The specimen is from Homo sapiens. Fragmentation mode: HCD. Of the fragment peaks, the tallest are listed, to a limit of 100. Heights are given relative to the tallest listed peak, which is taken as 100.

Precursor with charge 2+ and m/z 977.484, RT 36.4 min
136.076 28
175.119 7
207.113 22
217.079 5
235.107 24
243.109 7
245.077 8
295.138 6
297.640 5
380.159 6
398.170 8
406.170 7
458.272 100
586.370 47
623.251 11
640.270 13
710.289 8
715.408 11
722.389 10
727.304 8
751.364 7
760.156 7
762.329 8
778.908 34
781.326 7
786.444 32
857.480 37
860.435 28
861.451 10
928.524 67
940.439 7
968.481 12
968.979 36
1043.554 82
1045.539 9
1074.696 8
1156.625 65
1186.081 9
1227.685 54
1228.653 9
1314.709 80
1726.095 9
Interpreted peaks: 175.119 (y1+ +R), 458.272 (y4+ +PSV), 586.370 (y5+ +K), 715.408 (y6+ +E), 786.444 (y7+ +A), 857.480 (y8+ +A), 928.524 (y9+ +A), 1043.554 (y10+ +D), 1156.625 (y11+ +I), 1227.685 (y12+ +A), 1314.709 (y13+ +S), 778.908 (y15++ +NQ), 860.435 (y16++ +Y), 235.107 (b2+ +SF), 398.170 (b3+ +Y), 640.270 (b5+ +NQ), 727.304 (b6+ +S), 380.159 (b3-H2O+), 623.251 (b5-NH3+), 710.289 (b6-NH3+), 781.326 (b7-NH3+), 207.113 (a2+), 968.481 (prec-H2O++), 968.979 (prec-NH3++), 243.109 (internal-NQ), 406.170 (internal-YNQ), 136.076 (imm. Y)
Sequence: SFYNQSAIDAAAEKPSVR
How sure: 99%
Competing matches: n/a
PTMs: none; Theoretical neutral mass: 1952.9592 Da; Cleavages seen: 13 of 17; From protein: Branched-chain alpha-ketoacid dehydrogenase kinase (BCKDK, O14874); Neutral mass: 1952.953 Da